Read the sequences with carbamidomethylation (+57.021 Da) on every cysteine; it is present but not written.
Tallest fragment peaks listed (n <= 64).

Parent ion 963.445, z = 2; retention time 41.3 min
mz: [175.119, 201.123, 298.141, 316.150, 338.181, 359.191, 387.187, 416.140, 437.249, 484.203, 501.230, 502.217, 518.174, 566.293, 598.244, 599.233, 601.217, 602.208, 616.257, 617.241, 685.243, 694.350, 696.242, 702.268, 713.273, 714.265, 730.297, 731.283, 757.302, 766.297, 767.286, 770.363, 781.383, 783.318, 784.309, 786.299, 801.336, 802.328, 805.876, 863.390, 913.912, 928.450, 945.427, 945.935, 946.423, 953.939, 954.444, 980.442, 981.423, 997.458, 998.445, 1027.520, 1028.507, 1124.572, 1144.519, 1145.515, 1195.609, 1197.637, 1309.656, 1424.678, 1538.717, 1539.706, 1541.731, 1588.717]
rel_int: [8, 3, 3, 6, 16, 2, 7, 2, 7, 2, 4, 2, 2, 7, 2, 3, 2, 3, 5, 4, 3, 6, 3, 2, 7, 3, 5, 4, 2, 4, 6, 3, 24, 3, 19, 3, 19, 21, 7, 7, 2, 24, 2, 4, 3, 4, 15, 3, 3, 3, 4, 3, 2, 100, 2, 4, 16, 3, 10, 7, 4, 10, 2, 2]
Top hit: VTDAN[Deamidated]DNAPVFSQEVYR
Match probability: 98%
PTMs: deamidation on N5; Elemental formula: C83H124N22O31; Bonds covered: 16 of 16; From protein: Protocadherin gamma-B1 (PCDHGB1, Q9Y5G3); Protein positions: 229-245; Observed mass: 1924.875 Da; Order not shown by the fragments: none
Fragment assignments: y1 = 175.12, b2 = 201.12, b3-H2O = 298.14, b3 = 316.15, y2 = 338.18, a4 = 359.19, b4 = 387.19, AN[Deamidated]DN internal = 416.14, y3 = 437.25, b5-H2O = 484.20, b5 = 502.22, y4 = 566.29, b6-H2O = 599.23, b6 = 617.24, y5 = 694.35, b7-H2O = 713.27, b7 = 731.28, y13²⁺ = 770.36, y6 = 781.38, b8-H2O = 784.31, b8 = 802.33, y14²⁺ = 805.88, y15²⁺ = 863.39, y16²⁺ = 913.91, y7 = 928.45, precursor-H2O²⁺ = 954.44, b10-NH3 = 981.42, b10 = 998.45, y8 = 1027.52, y9 = 1124.57, b11 = 1145.52, y10 = 1195.61, y11 = 1309.66, y12 = 1424.68, y13 = 1539.71, b15 = 1588.72

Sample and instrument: The analysed material came from Homo sapiens. enzyme=trypsin. For these spectra the fragmentation method was HCD.